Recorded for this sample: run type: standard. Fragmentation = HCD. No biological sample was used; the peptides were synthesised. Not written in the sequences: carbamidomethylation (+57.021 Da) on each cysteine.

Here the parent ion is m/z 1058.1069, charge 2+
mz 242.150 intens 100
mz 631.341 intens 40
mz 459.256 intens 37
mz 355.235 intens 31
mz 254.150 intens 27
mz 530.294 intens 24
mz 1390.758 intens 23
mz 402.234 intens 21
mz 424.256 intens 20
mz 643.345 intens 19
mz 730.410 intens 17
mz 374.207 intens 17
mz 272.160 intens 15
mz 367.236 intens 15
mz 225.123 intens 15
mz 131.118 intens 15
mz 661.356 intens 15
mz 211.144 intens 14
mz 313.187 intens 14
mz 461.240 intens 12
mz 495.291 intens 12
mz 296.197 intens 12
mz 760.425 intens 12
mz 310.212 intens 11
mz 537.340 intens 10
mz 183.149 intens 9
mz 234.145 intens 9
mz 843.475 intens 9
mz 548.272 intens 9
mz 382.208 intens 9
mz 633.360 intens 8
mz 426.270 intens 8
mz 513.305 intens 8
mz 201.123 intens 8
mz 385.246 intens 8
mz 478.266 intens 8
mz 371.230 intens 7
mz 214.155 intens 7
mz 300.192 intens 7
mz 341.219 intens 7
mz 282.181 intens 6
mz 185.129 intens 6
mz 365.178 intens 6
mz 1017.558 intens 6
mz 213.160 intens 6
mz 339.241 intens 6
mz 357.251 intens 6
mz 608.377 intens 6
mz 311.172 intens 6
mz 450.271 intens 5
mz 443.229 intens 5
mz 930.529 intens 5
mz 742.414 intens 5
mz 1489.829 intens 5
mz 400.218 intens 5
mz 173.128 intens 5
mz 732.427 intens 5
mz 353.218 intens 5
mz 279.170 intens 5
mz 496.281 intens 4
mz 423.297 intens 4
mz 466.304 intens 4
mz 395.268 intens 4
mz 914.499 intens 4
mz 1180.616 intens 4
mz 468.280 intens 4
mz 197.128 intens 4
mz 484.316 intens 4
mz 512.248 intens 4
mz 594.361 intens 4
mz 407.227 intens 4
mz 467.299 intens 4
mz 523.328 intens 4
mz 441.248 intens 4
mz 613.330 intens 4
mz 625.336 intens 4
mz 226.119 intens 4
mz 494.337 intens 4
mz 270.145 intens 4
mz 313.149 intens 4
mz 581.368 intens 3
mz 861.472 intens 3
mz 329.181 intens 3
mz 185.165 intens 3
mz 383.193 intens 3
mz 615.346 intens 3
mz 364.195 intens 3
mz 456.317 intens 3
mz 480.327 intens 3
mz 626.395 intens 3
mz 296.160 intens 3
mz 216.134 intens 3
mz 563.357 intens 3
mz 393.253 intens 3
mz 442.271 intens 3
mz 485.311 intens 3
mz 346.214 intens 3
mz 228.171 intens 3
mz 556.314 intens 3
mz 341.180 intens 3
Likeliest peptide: LQLASIVPLYSSLVTAGPASK, 99%
Mods: none; Theoretical neutral mass: 2114.1987 Da; Intensity explained: 68%; Precursor neutral mass: 2114.199 Da; Residues the ladder does not order: L1-Q2, P8-L9, S12-L13, P18-A19, S20-K21
Peaks accounted for: 242.15 = b2; 631.34 = y7; 459.26 = y5; 355.24 = b3; 254.15 = internal LAS-H2O; 530.29 = y6; 1390.76 = y14; 402.23 = y4; 730.41 = y8; 374.21 = internal PLY; 272.16 = internal LAS; 225.12 = b2-NH3; 661.36 = internal PLYSSL; 211.14 = internal PL; 313.19 = internal QLA; 461.24 = internal PLYS; 495.29 = b5-H2O; 310.21 = internal IVP; 183.15 = internal PL-CO; 234.15 = y2; 548.27 = internal PLYSS; 426.27 = b4; 513.31 = b5; 201.12 = internal SI; 385.25 = internal LASI; 371.23 = internal ASIV; 214.16 = a2; 300.19 = internal SIV; 282.18 = internal SIV-H2O; 185.13 = internal LA; 1017.56 = y11; 213.16 = internal IV; 608.38 = b6-H2O; 930.53 = y10; 1489.83 = y15; 400.22 = internal QLAS; 173.13 = internal SI-CO; 496.28 = b5-NH3; 423.30 = internal IVPL; 1180.62 = y12; 197.13 = internal VP; 441.25 = y5-H2O; 613.33 = y7-H2O; 226.12 = internal AGP; 313.15 = internal GPAS; 329.18 = internal VTAG; 185.17 = internal IV-CO; 216.13 = y2-H2O; 485.31 = a5